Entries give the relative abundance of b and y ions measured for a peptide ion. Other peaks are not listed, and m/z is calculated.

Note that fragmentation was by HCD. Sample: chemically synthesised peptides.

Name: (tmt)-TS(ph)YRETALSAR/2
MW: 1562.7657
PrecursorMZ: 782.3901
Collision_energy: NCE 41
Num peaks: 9
175.119 100 y1
246.156 11 y2
331.218 22 b1
333.188 8 y3
446.272 6 y4
517.309 12 y5
533.786 15 y9²⁺
618.357 22 y6
747.400 21 y7

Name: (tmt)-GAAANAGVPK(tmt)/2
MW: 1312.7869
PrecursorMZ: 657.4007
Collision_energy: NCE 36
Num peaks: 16
287.192 6 b1
358.229 13 b2
376.276 9 y1
429.266 15 b3
473.328 100 y2
500.303 13 b4
572.397 3 y3
614.346 16 b5
629.418 11 y4
685.383 11 b6
700.456 8 y5
742.405 31 b7
814.498 12 y6
841.473 41 b8
885.536 6 y7
956.573 4 y8

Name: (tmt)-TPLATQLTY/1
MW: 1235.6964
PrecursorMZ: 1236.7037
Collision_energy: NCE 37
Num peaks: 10
182.081 1 y1
331.218 100 b1
428.271 4 b2
541.355 64 b3
612.392 61 b4
713.440 39 b5
841.498 41 b6
906.493 1 y8
954.582 11 b7
1055.630 3 b8

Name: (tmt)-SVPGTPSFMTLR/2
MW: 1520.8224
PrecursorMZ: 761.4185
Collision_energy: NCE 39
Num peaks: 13
175.119 41 y1
288.203 10 y2
317.202 100 b1
416.271 37 b2
520.291 5 y4
570.345 8 b4
671.393 19 b5
851.444 13 y7
855.477 5 b7
1002.546 4 b8
1009.514 3 y9
1106.566 30 y10
1205.635 3 y11

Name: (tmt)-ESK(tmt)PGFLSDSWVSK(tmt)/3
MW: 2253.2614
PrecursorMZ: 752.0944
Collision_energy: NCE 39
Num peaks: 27
359.213 24 b1
376.276 40 y1
402.255 23 b3²⁺
418.247 3 y5²⁺
446.245 11 b2
450.781 3 b4²⁺
463.308 89 y2
479.292 21 b5²⁺
552.826 56 b6²⁺
562.376 53 y3
609.368 26 b7²⁺
652.884 14 b8²⁺
710.398 100 b9²⁺
748.456 19 y4
753.914 43 b10²⁺
803.503 16 b3
835.488 36 y5
846.953 12 b11²⁺
896.488 5 b12²⁺
948.535 6 y13²⁺
950.514 11 y6
957.577 2 b5
1037.547 15 y7
1104.645 3 b6
1150.631 6 y8
1419.788 3 b9
1451.773 9 y11

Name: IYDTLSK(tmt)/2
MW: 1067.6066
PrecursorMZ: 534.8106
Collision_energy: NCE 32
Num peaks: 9
277.155 17 b2
376.276 23 y1
392.182 13 b3
463.308 100 y2
493.229 9 b4
576.392 32 y3
677.440 27 y4
792.466 53 y5
955.530 6 y6

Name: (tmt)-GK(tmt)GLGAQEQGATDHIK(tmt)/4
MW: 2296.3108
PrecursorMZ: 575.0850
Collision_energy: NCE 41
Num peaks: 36
287.192 1 b1
313.713 27 y3²⁺
322.728 2 b2²⁺
351.239 4 b3²⁺
371.226 6 y4²⁺
376.276 100 y1
407.781 11 b4²⁺
421.750 5 y5²⁺
436.292 26 b5²⁺
471.810 47 b6²⁺
485.780 4 y7²⁺
489.360 77 y2
535.840 61 b7²⁺
549.809 1 y8²⁺
600.361 50 b8²⁺
603.660 5 b14³⁺
614.330 1 y9²⁺
626.419 28 y3
644.450 2 b2
664.390 27 b9²⁺
692.901 37 b10²⁺
701.471 1 b3
728.420 13 b11²⁺
741.446 11 y4
778.943 4 b12²⁺
814.555 1 b4
827.442 6 y14²⁺
836.457 24 b13²⁺
842.493 8 y5
871.577 2 b5
913.530 4 y6
942.614 4 b6
970.552 6 y7
1070.672 2 b7
1199.715 2 b8
1227.653 2 y9

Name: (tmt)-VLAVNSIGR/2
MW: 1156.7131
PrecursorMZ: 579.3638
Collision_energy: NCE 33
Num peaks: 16
175.119 34 y1
232.140 3 y2
329.239 57 b1
345.224 3 y3
432.257 3 y4
442.323 27 b2
513.360 34 b3
546.299 9 y5
612.428 30 b4
645.368 17 y6
716.405 37 y7
726.471 24 b5
813.503 46 b6
829.489 100 y8
926.587 11 b7
983.609 21 b8

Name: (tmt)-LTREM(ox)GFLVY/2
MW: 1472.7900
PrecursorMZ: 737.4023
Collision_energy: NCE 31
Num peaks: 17
182.081 10 y1
281.150 17 y2
343.254 6 b1
438.744 2 b5²⁺
444.302 1 b2
467.255 2 b6²⁺
540.789 25 b7²⁺
541.302 7 y4
597.331 84 b8²⁺
600.403 2 b3
646.865 100 b9²⁺
729.446 2 b4
933.503 1 b6
1080.571 7 b7
1131.550 5 y9
1193.655 15 b8
1292.723 2 b9

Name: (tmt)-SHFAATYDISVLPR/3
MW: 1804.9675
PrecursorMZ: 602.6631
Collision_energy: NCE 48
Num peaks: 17
175.119 10 y1
227.634 15 b2²⁺
272.172 16 y2
301.168 28 b3²⁺
317.202 23 b1
336.687 20 b4²⁺
372.206 3 b5²⁺
385.256 5 y3
454.261 100 b2
484.324 5 y4
571.356 15 y5
601.330 12 b3
672.367 8 b4
684.440 11 y6
743.404 3 b5
799.467 5 y7
962.531 2 y8